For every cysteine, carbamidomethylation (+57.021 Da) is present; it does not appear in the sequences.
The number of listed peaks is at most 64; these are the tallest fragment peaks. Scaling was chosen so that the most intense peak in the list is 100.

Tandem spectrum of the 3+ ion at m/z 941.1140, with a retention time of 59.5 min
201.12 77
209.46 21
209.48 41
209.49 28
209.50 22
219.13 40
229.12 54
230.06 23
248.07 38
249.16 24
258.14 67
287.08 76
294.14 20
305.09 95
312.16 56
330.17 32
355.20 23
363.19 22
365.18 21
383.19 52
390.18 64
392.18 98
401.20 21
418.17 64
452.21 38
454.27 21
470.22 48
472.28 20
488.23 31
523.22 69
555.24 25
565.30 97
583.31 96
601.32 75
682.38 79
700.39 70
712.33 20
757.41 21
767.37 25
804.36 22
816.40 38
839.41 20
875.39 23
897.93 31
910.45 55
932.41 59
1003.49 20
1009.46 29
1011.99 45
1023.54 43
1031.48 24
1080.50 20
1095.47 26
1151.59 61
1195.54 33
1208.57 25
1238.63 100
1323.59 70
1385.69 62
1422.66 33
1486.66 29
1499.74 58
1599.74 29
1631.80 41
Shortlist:
- EVTASLVGADAGKEM[Oxidation]GVYLDYICSGLS (near certain)
Calculated monoisotopic mass: 2820.3198 Da
Precursor mass error: +0.1 ppm
Explained intensity: 52%
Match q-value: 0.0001
Protein match: Allophycocyanin beta chain (apcB, Q01952)
Residues: 135-161
Species: Synechocystis sp.
Precursor neutral mass: 2820.320 Da
Residues the ladder does not order: E1-V2, A9-V17, L19-D20, Y21-I22, S24-G25, L26-S27
Marked peaks:
  201.12 a2
  219.13 y2
  229.12 b2
  258.14 y3-H2O
  287.08 int(CSG-H2O)
  305.09 int(CSG)
  312.16 b3-H2O
  330.17 b3
  363.19 y4
  383.19 b4-H2O
  392.18 int(YLD)
  401.20 b4
  418.17 int(ICSG)
  470.22 b5-H2O
  488.23 b5
  523.22 y5
  555.24 int(YLDY)
  583.31 b6-H2O
  601.32 b6
  682.38 b7-H2O
  700.39 b7
  757.41 b8
  816.40 b17^2
  897.93 b18^2
  1009.46 y9-H2O
  1011.99 b20^2
  1631.80 b17

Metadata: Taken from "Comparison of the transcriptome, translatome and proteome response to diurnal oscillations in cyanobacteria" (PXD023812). The biological material was derived from Synechocystis sp. PCC 6803 substr. GT-I. Sample conditions: strain: PCC 6803 substrain GT-I; material: cells; medium: BG-11; setting: turbidostat photobioreactor, artificial day-night light regime, 7% CO2. Digest: trypsin. Acquired on Q Exactive HF with HCD.